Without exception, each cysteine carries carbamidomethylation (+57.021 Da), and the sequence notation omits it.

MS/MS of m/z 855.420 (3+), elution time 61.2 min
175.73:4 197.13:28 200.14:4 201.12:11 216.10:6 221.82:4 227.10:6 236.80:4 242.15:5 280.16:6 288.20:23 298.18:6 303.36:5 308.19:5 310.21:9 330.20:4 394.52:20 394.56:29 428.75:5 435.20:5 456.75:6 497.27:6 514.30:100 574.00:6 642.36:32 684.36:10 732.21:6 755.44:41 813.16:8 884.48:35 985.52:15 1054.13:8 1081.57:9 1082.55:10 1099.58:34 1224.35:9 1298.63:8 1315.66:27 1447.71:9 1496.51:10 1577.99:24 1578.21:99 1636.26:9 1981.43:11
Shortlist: {"VTPVLTDSAAFM[Oxidation]SENTEIQPEIR": 0.90}
Theoretical neutral mass: 2563.2476 Da; Explained intensity: 58%; Bond coverage: 10 of 22; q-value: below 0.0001; Taxon: Schistosoma mansoni
Assigned peaks:
y2+: 288.20
y4+: 514.30
y5+: 642.36
y6+: 755.44
y8+: 985.52
y9+: 1099.58
y11+: 1315.66
b2+: 201.12
b3+: 298.18
b9+: 884.48
y4-NH3+: 497.27
y9-H2O+: 1081.57
y9-NH3+: 1082.55
y11-NH3+: 1298.63
b3-H2O+: 280.16
internal-PV: 197.13
internal-NT: 216.10
internal-PE: 227.10
internal-IQ: 242.15
internal-PVL: 310.21

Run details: Sample source (organism): Schistosoma mansoni. Sample details: material: esophageal fragment of adult worm; time: adult, 45 days after mouse infection. Proteolysis: trypsin. These spectra were measured on Q Exactive HF.